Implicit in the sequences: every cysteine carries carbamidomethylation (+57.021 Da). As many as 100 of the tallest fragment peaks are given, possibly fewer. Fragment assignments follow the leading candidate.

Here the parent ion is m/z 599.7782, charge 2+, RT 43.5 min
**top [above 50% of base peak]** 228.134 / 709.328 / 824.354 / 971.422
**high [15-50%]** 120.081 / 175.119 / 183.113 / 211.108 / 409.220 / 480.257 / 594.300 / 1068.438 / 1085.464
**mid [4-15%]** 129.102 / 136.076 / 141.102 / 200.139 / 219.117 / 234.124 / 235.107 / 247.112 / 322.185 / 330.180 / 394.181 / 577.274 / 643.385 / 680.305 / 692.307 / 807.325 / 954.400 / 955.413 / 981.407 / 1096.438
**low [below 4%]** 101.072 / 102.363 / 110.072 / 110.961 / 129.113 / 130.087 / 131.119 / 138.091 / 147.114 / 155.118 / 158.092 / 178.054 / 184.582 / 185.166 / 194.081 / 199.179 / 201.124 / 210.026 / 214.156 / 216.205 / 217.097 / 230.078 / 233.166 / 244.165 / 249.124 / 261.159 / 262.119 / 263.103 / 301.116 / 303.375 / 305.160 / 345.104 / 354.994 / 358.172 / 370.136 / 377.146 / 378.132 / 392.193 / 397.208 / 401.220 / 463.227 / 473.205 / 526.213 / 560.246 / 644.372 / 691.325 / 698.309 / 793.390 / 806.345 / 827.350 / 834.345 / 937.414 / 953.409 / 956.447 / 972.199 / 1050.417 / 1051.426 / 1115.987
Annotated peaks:
m/z 175.119: y1
m/z 322.185: y2
m/z 409.220: y3
m/z 480.257: y4
m/z 594.300: y5
m/z 709.328: y6
m/z 824.354: y7
m/z 971.422: y8
m/z 1085.464: y9
m/z 228.134: b2
m/z 158.092: y1-NH3
m/z 305.160: y2-NH3
m/z 392.193: y3-NH3
m/z 463.227: y4-NH3
m/z 577.274: y5-NH3
m/z 806.345: y7-H2O
m/z 807.325: y7-NH3
m/z 953.409: y8-H2O
m/z 954.400: y8-NH3
m/z 1068.438: y9-NH3
m/z 211.108: b2-NH3
m/z 358.172: b3-NH3
m/z 473.205: b4-NH3
m/z 200.139: a2
m/z 217.097: int. SF-H2O
m/z 230.078: int. DN
m/z 234.124: int. NF-CO
m/z 235.107: int. SF
m/z 262.119: int. NF
m/z 263.103: int. FD
m/z 301.116: int. DNA
m/z 345.104: int. DDN
m/z 377.146: int. NFD
m/z 378.132: int. FDD
m/z 120.081: F immonium
m/z 129.113: R immonium
Top hit: LNFDDNASFR
Confidence in the match: confident
Also possible: n/a
Modified residues: none
Formula: C52H75N15O18
Calculated mass: 1197.5415 Da
Precursor mass error: +0.3 ppm
Bond coverage: 9 of 9
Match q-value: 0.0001
Measured neutral mass: 1197.542 Da

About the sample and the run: For digestion, trypsin was used. How were the spectra acquired? On Q Exactive, using HCD.